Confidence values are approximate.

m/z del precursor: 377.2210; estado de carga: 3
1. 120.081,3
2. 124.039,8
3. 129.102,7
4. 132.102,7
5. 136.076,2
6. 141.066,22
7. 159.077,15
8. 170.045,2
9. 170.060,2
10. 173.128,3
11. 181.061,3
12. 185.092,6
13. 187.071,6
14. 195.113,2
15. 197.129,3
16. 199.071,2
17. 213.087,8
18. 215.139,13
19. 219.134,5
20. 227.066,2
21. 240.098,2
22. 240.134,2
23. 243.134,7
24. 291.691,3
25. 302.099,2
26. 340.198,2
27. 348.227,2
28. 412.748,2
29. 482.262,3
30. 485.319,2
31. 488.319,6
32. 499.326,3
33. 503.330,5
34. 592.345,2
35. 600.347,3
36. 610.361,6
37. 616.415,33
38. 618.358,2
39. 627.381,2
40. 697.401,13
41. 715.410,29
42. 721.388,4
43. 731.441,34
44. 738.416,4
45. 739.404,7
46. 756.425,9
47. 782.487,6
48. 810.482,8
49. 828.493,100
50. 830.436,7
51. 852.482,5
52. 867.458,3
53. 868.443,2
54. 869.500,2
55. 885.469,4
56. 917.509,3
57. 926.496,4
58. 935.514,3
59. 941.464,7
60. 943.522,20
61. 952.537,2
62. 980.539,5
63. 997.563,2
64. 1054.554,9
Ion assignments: y(1) (132.10), b(2) (243.13), b(4) (499.33), b(7) (869.50), b(7)-NH3 (852.48), b(8)-H2O (980.54), a(2) (215.14)
Top candidate: LEKKIEQEL [medium]

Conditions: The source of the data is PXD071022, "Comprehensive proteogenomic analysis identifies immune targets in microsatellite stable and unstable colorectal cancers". The sample material stems from Homo sapiens. Recorded for this sample: material: primary tumor tissue (large intestine); clinical group: colorectal adenocarcinoma; extract: HLA class I peptides (W6/32 immunoprecipitation). Digestion: none; peptides measured without protease treatment. The instrument was Orbitrap Ascend.